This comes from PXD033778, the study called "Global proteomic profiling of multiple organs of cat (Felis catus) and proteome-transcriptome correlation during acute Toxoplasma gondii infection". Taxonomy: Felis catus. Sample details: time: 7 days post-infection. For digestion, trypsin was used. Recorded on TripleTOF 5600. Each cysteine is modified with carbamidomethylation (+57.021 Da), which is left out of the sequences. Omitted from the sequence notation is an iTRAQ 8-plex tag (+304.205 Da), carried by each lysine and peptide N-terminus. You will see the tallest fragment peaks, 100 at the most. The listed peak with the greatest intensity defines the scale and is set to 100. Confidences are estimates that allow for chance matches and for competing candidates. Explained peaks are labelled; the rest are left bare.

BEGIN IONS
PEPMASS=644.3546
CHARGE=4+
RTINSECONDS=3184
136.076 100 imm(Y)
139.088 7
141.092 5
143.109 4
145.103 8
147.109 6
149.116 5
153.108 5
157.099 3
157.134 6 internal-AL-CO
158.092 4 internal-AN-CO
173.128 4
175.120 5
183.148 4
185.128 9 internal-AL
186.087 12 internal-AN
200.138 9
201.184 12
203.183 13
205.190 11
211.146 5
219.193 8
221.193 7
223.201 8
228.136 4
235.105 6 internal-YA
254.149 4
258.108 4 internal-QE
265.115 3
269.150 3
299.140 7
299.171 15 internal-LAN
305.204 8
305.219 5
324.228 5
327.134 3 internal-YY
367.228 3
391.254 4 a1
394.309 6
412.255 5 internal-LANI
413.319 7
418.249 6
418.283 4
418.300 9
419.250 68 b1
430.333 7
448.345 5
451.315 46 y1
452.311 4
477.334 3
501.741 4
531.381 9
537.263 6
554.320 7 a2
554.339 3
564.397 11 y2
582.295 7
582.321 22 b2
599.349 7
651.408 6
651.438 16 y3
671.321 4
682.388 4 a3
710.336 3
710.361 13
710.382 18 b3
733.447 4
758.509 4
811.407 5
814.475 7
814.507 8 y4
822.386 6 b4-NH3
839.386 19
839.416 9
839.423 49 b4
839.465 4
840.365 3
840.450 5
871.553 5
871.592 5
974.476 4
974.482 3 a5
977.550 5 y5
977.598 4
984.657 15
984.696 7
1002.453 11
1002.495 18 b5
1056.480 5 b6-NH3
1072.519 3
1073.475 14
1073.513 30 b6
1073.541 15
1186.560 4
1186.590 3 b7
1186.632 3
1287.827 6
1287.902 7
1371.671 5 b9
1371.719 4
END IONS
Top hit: NYQEYALANIIYYSLK (confidence 99%)
Modified residues: only the fixed ones
Formula: C107[13C]14H184N26[15N]2O33
Theoretical neutral mass: 2573.3991 Da
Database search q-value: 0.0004
From protein: ATP synthase subunit gamma (ATP5F1C, A0ABI7YGW2)
Location: 228-243
Measured neutral mass: 2573.389 Da
Residues the ladder does not order: A8-N9